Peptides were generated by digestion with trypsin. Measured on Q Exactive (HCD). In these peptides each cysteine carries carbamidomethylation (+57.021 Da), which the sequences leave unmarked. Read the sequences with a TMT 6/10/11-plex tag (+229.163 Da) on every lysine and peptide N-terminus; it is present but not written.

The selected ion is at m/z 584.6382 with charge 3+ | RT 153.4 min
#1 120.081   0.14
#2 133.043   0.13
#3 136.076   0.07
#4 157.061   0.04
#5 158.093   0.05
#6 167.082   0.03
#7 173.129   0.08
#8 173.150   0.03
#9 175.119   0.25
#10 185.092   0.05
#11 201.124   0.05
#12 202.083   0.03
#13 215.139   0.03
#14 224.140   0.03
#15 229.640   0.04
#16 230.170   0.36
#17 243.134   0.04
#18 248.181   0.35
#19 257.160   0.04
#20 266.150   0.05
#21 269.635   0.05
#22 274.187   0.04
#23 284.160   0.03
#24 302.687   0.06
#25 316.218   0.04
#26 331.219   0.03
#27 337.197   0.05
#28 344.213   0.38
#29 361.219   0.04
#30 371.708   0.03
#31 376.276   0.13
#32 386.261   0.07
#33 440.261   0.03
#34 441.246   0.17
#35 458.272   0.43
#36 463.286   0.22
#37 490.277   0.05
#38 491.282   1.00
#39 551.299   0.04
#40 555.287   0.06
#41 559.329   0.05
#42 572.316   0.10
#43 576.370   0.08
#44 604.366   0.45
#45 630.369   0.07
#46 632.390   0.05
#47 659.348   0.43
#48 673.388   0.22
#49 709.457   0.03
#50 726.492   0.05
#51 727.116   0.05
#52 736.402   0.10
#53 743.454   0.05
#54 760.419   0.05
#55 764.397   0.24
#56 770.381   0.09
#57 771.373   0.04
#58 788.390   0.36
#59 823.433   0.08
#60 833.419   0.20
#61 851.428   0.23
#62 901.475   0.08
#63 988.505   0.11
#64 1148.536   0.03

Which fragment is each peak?
120.081 -> imm F, 133.043 -> imm C(cam), 158.093 -> y1-NH3, 167.082 -> int PS-H2O, 173.129 -> int SL-CO, 175.119 -> y1, 185.092 -> int PS, 201.124 -> int SL, 202.083 -> int SN, 215.139 -> int LE-CO, 229.640 -> y4²⁺, 230.170 -> intact tag, 243.134 -> int LE, 257.160 -> y2-NH3, 266.150 -> int PSV-H2O, 274.187 -> y2, 284.160 -> int PSV, 316.218 -> a1, 344.213 -> b1, 361.219 -> y3, 440.261 -> y4-H2O, 441.246 -> y4-NH3, 458.272 -> y4, 463.286 -> a2, 491.282 -> b2, 555.287 -> y5-NH3, 572.316 -> y5, 576.370 -> a3, 604.366 -> b3, 659.348 -> y6, 736.402 -> a4, 764.397 -> b4, 770.381 -> y7-H2O, 788.390 -> y7, 823.433 -> a5, 833.419 -> b5-H2O, 851.428 -> b5, 901.475 -> y8, 988.505 -> y9, 1148.536 -> y10

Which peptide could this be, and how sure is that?
- NFLCSLESNPSVR (99%)

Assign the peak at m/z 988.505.
The ion at m/z 988.505 is y9, corresponding to the last 9 residues (SLESNPSVR), charge 1+.

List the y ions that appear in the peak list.
y1, y2, y3, y4, y5, y6, y7, y8, y9 and y10.